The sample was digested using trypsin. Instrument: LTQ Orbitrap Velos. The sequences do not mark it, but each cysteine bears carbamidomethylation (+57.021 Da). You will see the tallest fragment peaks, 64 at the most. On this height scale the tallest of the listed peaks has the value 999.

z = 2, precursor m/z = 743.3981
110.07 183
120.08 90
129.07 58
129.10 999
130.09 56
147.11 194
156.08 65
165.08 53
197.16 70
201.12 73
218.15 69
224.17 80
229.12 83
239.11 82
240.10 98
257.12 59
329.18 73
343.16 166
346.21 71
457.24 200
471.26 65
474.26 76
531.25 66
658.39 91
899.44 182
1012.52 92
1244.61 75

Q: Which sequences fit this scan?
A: {"KLNDLEDALQQAK": 0.99}

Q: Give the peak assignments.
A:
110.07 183 ?
120.08 90 ?
129.07 58 ?
129.10 999 y1-H2O+
130.09 56 y1-NH3+
147.11 194 y1+
156.08 65 ?
165.08 53 ?
197.16 70 ?
201.12 73 y2-NH3+
218.15 69 y2+
224.17 80 b2-H2O+
229.12 83 int. DL
239.11 82 ?
240.10 98 ?
257.12 59 int. QQ
329.18 73 y3-NH3+
343.16 166 int. LND
346.21 71 y3+
457.24 200 y4-NH3+
471.26 65 b4+
474.26 76 y4+
531.25 66 ?
658.39 91 y6+
899.44 182 b8+
1012.52 92 b9+
1244.61 75 y11+

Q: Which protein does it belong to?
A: Keratin, type II cytoskeletal 1 (KRT1, P04264), residues 443 to 455.

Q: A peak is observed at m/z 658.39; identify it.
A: m/z 658.39: y6+, the last 6 residues (ALQQAK), charge 1+.